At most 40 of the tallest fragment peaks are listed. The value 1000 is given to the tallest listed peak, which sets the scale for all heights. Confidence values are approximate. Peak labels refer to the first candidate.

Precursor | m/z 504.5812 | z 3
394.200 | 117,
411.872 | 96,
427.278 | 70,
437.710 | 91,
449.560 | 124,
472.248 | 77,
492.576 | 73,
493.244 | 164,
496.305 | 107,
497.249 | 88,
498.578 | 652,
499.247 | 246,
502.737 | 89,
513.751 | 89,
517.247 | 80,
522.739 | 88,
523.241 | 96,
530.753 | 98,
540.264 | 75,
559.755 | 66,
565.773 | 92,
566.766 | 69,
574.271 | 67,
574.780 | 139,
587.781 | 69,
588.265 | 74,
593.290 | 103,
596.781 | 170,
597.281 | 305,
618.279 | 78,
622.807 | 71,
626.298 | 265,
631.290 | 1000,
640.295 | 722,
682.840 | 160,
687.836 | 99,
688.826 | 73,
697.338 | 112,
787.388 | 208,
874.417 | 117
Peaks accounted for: 394.200 -> b7 2+ | 427.278 -> b4 | 437.710 -> b8 2+ | 498.578 -> prec-H2O 3+ | 502.737 -> b9-NH3 2+ | 530.753 -> b10-H2O 2+ | 559.755 -> b11-NH3 2+ | 587.781 -> b12-H2O 2+ | 588.265 -> b12-NH3 2+ | 596.781 -> b12 2+ | 631.290 -> b13-H2O 2+ | 640.295 -> b13 2+ | 687.836 -> b14-H2O 2+ | 787.388 -> b7 | 874.417 -> b8
Candidate peptides: {"RAAKMNDSFGGGSLT": "fairly high, 90%"}
Mods: none
Precursor mass error: +1.3 ppm
Explained intensity: 55%
Backbone bonds with an ion: 5 of 14
From protein: ATP synthase F(1) complex subunit alpha, mitochondrial (Atp5f1a, Q03265)
Organism: Mus musculus
Neutral mass: 1510.722 Da
Order not shown by the fragments: R1-K4, M5-D7, F9-G12, L14-T15

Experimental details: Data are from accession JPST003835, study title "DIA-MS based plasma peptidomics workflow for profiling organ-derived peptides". Derived from Mus musculus. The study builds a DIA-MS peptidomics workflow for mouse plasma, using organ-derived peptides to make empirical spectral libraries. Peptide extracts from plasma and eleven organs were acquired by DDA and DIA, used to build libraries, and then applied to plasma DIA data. Experimental condition: material: kidney; extract: endogenous peptide extract. Enzyme field: none; sample not digested. The mass spectrometer used for acquisition was timsTOF HT.